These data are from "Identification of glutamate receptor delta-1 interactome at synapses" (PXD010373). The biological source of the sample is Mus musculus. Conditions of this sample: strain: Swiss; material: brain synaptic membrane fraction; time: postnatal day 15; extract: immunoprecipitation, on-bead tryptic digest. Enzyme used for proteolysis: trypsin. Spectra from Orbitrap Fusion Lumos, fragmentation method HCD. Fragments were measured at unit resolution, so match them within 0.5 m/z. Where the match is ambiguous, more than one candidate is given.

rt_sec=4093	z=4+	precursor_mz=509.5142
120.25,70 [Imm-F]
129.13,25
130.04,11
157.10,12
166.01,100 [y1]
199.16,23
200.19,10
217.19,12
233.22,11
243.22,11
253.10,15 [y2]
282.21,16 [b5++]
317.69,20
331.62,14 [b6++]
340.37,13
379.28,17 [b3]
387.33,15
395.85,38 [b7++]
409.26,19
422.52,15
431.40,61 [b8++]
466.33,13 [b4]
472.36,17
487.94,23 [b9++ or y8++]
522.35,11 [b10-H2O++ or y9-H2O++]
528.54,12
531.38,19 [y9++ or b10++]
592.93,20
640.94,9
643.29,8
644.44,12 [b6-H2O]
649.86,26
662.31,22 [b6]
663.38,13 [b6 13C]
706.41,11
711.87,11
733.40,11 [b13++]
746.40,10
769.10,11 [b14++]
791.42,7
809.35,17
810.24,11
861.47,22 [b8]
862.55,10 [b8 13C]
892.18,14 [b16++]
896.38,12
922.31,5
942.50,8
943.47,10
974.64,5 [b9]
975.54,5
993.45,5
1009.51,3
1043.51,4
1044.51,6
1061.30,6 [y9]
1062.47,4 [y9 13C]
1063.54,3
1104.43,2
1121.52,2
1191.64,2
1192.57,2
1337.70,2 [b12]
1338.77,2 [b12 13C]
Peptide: KHISPVQALSEFKAMDSF, probability 99%
PTMs: none; Formula: C92H143N23O27S; Monoisotopic mass: 2034.0244 Da; Error: +1.6 ppm; Bonds covered: 12 of 17; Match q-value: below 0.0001; Source protein: Catenin alpha-2 (Ctnna2, Q61301); Location: 936-953; Precursor neutral mass: 2034.028 Da; Stretches of unproven order: K1-I3, S10-F12, M15-D16